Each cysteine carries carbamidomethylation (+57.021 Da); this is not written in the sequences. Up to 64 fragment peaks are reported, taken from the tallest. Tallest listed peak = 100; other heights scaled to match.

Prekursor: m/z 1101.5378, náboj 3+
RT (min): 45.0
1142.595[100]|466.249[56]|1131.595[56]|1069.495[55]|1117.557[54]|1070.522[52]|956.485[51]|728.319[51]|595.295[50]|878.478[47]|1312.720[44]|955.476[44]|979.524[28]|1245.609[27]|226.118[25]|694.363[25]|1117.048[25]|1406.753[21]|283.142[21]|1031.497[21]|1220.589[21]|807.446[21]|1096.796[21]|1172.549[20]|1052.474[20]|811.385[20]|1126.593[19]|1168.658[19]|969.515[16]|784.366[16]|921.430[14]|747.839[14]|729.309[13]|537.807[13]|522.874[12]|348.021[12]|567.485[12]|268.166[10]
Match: PQCWGVNVQPYSGSPANFAVYTALVEPHGR as its M+1 isotope
P(correct): 90%
Modified residues: only the fixed ones
Formula: C149H217N41O43S
Theoretical neutral mass: 3300.5775 Da
Intensity explained: 56%
Backbone bonds with an ion: 11 of 29
Species: Homo sapiens
Measured neutral mass: 3301.592 Da (M+1 peak)
Order not shown by the fragments: P1-Q2, C3-V6, N7-Q9, P10-F18, A19-V20, P27-R30
Fragment assignments: 226.118: b2, 283.142: int. PAN, 466.249: y4, 595.295: y5, 694.363: y6, 728.319: b6, 807.446: y7, 878.478: y8, 979.524: y9, 1052.474: b9-NH3, 1069.495: b9, 1117.048: y21 2+, 1117.557: y21 2+ isotope, 1142.595: y10, 1172.549: y22-NH3 2+, 1312.720: y12

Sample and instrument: The sample was taken from Homo sapiens. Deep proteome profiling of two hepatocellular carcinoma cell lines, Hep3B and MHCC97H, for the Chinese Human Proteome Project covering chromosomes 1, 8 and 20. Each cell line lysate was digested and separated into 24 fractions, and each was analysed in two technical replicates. Fragmentation by HCD.